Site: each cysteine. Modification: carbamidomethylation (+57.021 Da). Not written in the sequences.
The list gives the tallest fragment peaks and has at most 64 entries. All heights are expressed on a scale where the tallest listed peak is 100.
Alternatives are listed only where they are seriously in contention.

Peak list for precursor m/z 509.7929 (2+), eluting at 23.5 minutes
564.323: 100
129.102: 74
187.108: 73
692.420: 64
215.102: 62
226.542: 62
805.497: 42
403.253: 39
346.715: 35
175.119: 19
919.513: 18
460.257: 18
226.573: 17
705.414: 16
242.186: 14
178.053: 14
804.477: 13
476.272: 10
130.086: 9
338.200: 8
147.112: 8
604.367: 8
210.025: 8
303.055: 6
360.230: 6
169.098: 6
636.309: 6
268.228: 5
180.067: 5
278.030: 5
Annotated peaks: y1 +K (147.112) | y4 +LSE (476.272) | y5 +K (604.367) | y6 +T (705.414) | y7 +V (804.477) | y8 +D (919.513) | y8 2+ (460.257) | b2 +VD (215.102) | y1-H2O (129.102) | y1-NH3 (130.086) | a2 (187.108)
Best hit: VDVTKLSEK
Confidence: 0.99
Modified residues: none; Formula: C44H79N11O16; Explained intensity: 40%; Neutral mass: 1017.571 Da; Order not shown by the fragments: L6-E8

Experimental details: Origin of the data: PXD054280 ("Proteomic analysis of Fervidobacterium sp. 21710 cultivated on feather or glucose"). The study asks which enzymes the thermophilic anaerobic bacterium Fervidobacterium sp. 21710 uses to degrade chicken feather keratin. Cells were grown with feather or glucose as sole carbon source, and both the cellular proteome and the exoproteome were analysed by label-free shotgun proteomics and compared between feather and glucose cultures. Sample conditions: organism: Fervidobacterium sp; strain: DSM 21710; genome: CP126500. Proteins were digested with trypsin. MS/MS acquired on Orbitrap Exploris 480.